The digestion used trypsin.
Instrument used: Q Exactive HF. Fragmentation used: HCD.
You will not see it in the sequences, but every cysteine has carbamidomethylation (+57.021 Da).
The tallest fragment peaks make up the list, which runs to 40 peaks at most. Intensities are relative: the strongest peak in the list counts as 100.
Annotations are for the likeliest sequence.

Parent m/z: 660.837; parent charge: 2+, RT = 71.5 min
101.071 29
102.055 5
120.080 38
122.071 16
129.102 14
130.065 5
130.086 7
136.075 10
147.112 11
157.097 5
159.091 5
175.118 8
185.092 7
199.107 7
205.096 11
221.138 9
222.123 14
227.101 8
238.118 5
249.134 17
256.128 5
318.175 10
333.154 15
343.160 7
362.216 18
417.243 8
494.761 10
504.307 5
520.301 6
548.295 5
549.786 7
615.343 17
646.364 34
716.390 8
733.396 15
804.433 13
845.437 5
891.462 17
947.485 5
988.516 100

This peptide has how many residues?
The peptide has 13 residues.

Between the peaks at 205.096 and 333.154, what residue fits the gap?
Subtraction gives 128.058, which matches the residue mass of glutamine (Q) (128.059).

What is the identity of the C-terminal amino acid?
Residue: arginine (R).

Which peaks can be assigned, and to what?
ion	m/z
y1	175.118
y6	646.364
y7	733.396
y8	804.433
y9	891.462
y10	988.516
y10++	494.761
b2	205.096
b3	333.154
y11-H2O++	549.786
int. PS-CO	157.097
int. PS	185.092
int. PSA-H2O	238.118
int. PSA	256.128
int. PSAS	343.160
imm(Q)	101.071
imm(F)	120.080

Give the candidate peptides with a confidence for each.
{"FGQPSASPGFLGR": 0.99}

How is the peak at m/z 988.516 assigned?
The ion y10 gives the peak at m/z 988.516; it corresponds to the last 10 residues (PSASPGFLGR), charge 1+.

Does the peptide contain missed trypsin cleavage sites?
Count: 0.

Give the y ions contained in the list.
y1, y6, y7, y8, y9 and y10.